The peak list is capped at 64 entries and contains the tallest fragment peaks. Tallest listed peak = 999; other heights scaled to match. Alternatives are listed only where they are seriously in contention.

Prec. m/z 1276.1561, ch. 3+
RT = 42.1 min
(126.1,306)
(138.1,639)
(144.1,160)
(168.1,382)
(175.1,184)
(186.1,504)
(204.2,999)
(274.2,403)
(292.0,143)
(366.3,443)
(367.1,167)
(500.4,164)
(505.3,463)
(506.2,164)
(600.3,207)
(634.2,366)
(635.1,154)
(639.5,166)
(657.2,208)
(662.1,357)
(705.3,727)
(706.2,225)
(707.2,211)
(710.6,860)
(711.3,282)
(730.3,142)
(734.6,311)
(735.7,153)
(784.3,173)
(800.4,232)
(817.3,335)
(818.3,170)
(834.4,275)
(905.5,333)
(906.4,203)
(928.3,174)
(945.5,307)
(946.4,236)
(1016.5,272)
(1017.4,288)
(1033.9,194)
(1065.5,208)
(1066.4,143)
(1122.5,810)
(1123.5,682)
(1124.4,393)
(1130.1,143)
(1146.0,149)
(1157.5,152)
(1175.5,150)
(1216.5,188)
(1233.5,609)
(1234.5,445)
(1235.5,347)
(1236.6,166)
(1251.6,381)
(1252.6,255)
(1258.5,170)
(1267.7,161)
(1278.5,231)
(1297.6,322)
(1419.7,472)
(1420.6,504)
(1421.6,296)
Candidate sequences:
  C[+57.0215]PGC[+57.0215]GQ[+0.9840]GVQAGC[+57.0215]PGGC[+57.0215]VEEEDGGSPAEGC[+57.0215]AEAEGC[+57.0215]LR isolated at M+1 (confidence 0.45)
  C[+57.0215]PGC[+57.0215]GQ[+0.9840]GVQ[+0.9840]AGC[+57.0215]PGGC[+57.0215]VEEEDGGSPAEGC[+57.0215]AEAEGC[+57.0215]LR (confidence 0.35)
  C[+57.0215]PGC[+57.0215]GQGVQ[+0.9840]AGC[+57.0215]PGGC[+57.0215]VEEEDGGSPAEGC[+57.0215]AEAEGC[+57.0215]LR isolated at M+1 (confidence 0.05)
  something unlisted (confidence 0.15)
Assignments, assuming the first: 175.1: y1 | 505.3: y4 | 634.2: y5 | 705.3: y6 | 834.4: y7 | 905.5: y8 | 1065.5: y9 | 1122.5: y10 | 1251.6: y11 | 662.1: y12++ | 1419.7: y13 | 710.6: y13++ | 817.3: b8 | 945.5: b9 | 1016.5: b10 | 1233.5: b12 | 928.3: b9-NH3 | 1216.5: b12-NH3 | 506.2: y4 isotope | 635.1: y5 isotope | 706.2: y6 isotope | 818.3: b8 isotope | 906.4: y8 isotope | 946.4: b9 isotope | 1066.4: y9 isotope | 1123.5: y10 isotope | 1234.5: b12 isotope | 1420.6: y13 isotope

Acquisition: Sample species: Homo sapiens. Sample conditions: material: cerebrospinal fluid. Cleaved with trypsin. Instrument: Orbitrap Fusion Lumos (fragmentation by HCD). The fragment scans are low resolution (about ±0.5 m/z).